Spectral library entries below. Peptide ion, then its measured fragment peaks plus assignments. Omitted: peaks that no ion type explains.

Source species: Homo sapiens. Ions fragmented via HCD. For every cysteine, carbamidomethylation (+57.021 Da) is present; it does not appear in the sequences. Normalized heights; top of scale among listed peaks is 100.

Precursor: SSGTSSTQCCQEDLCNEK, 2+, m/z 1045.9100
129.102	12	y1-H2O
147.113	19	y1
214.082	13	b3-H2O
276.156	13	y2
315.131	17	b4-H2O
390.198	43	y3
402.163	28	b5-H2O
550.229	87	y4
663.314	54	y5
778.342	55	y6
907.382	39	y7
1018.416	18	y8-NH3
1035.447	28	y8
1178.448	12	y9-NH3
1195.474	63	y9
1338.476	18	y10-NH3
1355.504	100	y10
1466.536	38	y11-NH3
1483.564	40	y11
1584.612	35	y12
1671.655	26	y13
How sure: 0.99

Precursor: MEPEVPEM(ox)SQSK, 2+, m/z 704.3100
199.109	12	internal EP-CO
227.103	59	internal EP
233.096	13	a2
234.145	2	y2
261.092	13	b2
326.172	37	internal PEV
411.688	5	y7++
449.239	2	y4
461.224	3	y8++
542.271	6	y10-CH4SO++
574.272	46	y10++
586.255	2	b5
596.270	2	y5
672.310	2	prec-CH4SO++
758.373	26	y7-CH4SO
804.365	5	y7-H2O
822.369	100	y7
857.435	3	y8-CH4SO
921.440	20	y8
1050.484	5	y9
1083.535	8	y10-CH4SO
1147.532	23	y10
How sure: 0.90

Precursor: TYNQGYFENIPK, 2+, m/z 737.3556
120.081	12	Imm-F
129.102	8	y1-H2O
136.076	26	Imm-Y
147.113	9	y1
226.155	8	y2-H2O
237.123	100	a2
243.109	16	internal NQ
244.166	60	y2
265.118	22	b2
278.113	4	internal YN
300.131	4	internal NQG
379.161	9	b3
391.161	11	internal FEN
471.294	4	y4
600.338	8	y5
747.403	22	y6
910.470	9	y7
967.490	46	y8
1078.517	11	y9-NH3
1095.536	8	y9
1192.562	7	y10-NH3
1209.585	20	y10
How sure: 0.99